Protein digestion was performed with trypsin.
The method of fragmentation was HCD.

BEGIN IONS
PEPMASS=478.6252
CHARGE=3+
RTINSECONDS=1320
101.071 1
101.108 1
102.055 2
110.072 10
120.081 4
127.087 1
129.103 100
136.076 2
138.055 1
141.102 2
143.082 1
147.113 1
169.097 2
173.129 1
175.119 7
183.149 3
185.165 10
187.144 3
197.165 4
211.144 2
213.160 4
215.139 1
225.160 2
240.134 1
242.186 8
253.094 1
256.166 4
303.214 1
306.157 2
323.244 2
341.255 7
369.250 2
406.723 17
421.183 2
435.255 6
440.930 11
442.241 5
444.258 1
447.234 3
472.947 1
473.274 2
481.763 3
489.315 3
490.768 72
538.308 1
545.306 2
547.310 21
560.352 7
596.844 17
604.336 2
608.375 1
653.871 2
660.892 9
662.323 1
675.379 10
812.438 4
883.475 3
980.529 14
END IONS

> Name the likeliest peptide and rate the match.
- IKVLPAHDASKVR | very strong, 99%

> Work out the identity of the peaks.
{"imm. K": 101.108, "imm. H": 110.072, "int. PA-28": 141.102, "int. PA": 169.097, "y1": 175.119, "int. LP-28": 183.149, "int. VL-28": 185.165, "int. LP": 211.144, "int. VL": 213.160, "b2-17": 225.160, "b2": 242.186, "int. HD": 253.094, "int. PAH": 306.157, "b3-18": 323.244, "b3": 341.255, "y7^2+": 406.723, "int. PAHD": 421.183, "y12^3+": 440.930, "y8^2+": 442.241, "prec-17^3+": 472.947, "y9-18^2+": 481.763, "y4": 489.315, "y9^2+": 490.768, "y10-18^2+": 538.308, "y10^2+": 547.310, "y5": 560.352, "y11^2+": 596.844, "y12^2+": 660.892, "y6": 675.379, "y7": 812.438, "y8": 883.475, "y9": 980.529}